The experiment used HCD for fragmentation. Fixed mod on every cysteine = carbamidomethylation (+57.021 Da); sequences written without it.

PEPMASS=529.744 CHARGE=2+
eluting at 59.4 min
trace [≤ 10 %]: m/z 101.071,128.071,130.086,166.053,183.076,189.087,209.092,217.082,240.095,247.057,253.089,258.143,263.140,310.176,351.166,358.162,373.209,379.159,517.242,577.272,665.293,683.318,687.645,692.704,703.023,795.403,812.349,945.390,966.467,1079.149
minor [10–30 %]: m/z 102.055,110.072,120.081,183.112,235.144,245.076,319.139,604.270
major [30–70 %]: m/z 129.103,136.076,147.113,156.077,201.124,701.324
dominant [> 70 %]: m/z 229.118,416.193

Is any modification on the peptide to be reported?
No reportable modification.

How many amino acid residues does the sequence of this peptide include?
Residues: 9.

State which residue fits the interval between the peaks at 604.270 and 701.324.
The peaks are 97.054 apart, matching proline (P) with residue mass 97.053.

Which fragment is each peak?
156.077: y1, 319.139: y2, 416.193: y3, 517.242: y4, 604.270: y5, 701.324: y6, 351.166: y6^2+, 945.390: y8, 229.118: b2, 358.162: b3, 683.318: y6-H2O, 812.349: y7-H2O, 201.124: a2, 189.087: int. ST, 217.082: int. DE-CO, 245.076: int. DE, 102.055: Imm-E, 110.072: Imm-H, 136.076: Imm-Y

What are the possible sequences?
IDEPSTPYH
Estimated probability: 99%

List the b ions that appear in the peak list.
b2 and b3.

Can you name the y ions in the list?
y1, y2, y3, y4, y5, y6 and y8.

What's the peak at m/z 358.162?
The ion b3 gives the peak at m/z 358.162; it corresponds to the first 3 residues (IDE), charge 1+.

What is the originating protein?
Putative protein phosphatase inhibitor 2-like protein 1 (PPP1R2P1, Q96PQ5), residues 68 to 76; the same sequence is also encoded elsewhere (other genes: 1).